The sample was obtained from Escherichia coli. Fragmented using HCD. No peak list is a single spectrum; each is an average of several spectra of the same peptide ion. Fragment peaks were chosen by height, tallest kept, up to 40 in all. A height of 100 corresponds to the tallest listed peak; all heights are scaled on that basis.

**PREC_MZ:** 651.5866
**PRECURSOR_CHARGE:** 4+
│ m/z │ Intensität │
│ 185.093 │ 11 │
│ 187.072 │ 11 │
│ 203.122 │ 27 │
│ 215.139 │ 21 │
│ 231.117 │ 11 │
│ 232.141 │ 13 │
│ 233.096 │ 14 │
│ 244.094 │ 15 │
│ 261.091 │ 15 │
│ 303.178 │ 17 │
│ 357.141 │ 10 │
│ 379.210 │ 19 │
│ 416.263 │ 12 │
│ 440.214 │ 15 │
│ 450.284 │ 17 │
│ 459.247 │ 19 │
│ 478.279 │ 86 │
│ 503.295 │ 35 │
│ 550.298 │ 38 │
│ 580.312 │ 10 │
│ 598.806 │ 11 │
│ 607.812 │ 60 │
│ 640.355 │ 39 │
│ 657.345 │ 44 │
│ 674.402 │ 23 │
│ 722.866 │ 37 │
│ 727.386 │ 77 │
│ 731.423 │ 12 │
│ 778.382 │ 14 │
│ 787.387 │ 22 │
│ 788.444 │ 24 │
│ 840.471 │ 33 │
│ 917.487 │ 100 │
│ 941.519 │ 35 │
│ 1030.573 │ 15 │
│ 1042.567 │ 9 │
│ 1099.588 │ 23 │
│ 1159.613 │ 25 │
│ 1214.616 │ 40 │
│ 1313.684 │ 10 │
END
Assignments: 232.14 -> y2 | 303.18 -> y3 | 416.26 -> y4 | 503.30 -> y5 | 640.36 -> y6 | 727.39 -> y7 | 840.47 -> y8 | 941.52 -> y9 | 1042.57 -> y10 | 1099.59 -> y11 | 550.30 -> y11++ | 1214.62 -> y12 | 607.81 -> y12++ | 1313.68 -> y13 | 657.35 -> y13++ | 722.87 -> y14++ | 787.39 -> y15++ | 379.21 -> b4 | 478.28 -> b5 | 674.40 -> b7 | 731.42 -> b8 | 788.44 -> b9 | 917.49 -> b10 | 459.25 -> b10++ | 1030.57 -> b11 | 1159.61 -> b12 | 580.31 -> b12++ | 598.81 -> y12-H2O++ | 778.38 -> y15-H2O++ | 450.28 -> a5 | 187.07 -> internal GE | 203.12 -> internal MV-CO | 215.14 -> internal TL | 231.12 -> internal MV | 233.10 -> internal EM-CO | 244.09 -> internal GGE | 261.09 -> internal EM | 440.21 -> internal PVGGE
Putative IDs:
- IAHGVPVGGELEMVDGTTLSHSLAGR, 99%
Mods: none
Elemental formula: C111H183N33O37S
Theoretical neutral mass: 2602.3173 Da
Bond coverage: 20 of 25
From protein: Recombination protein RecR (recR, P0A7H6)
Position in protein: 171-196
Protein's organism: Escherichia coli
Residues whose order the peaks leave open: I1-G4, P6-V7, G25-R26